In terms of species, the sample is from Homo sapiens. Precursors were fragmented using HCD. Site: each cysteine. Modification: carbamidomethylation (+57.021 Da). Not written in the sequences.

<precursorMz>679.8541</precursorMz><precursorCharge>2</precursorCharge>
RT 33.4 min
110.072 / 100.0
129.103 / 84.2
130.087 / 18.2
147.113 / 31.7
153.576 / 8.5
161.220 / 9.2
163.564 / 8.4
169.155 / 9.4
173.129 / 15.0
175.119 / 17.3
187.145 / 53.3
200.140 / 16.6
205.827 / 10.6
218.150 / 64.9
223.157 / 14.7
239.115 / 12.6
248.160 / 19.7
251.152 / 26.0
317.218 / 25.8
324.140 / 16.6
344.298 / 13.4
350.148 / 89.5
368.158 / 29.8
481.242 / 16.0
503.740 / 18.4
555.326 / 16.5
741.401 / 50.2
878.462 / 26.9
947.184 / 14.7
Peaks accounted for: y1 +K at 147.113 | y2 +A at 218.150 | y3 +V at 317.218 | y5 +HT at 555.326 | y6 +W at 741.401 | y7 +H at 878.462 | b3 +ETH at 368.158 | b4 +L at 481.242 | y1-H2O at 129.103 | y1-NH3 at 130.087 | y2-H2O at 200.140 | b3-H2O at 350.148 | int HL-CO at 223.157 | int TH at 239.115 | int HL at 251.152 | immonium H at 110.072
Best match: ETHLHWHTVAK 99%
Modifications: none | Elemental formula: C62H91N19O16 | Matched intensity: 74% | From protein: Amyloid-beta precursor protein (APP, P05067) | Protein positions: 145-155 | Taxon: Homo sapiens | Residues the ladder does not order: E1-H3, H7-T8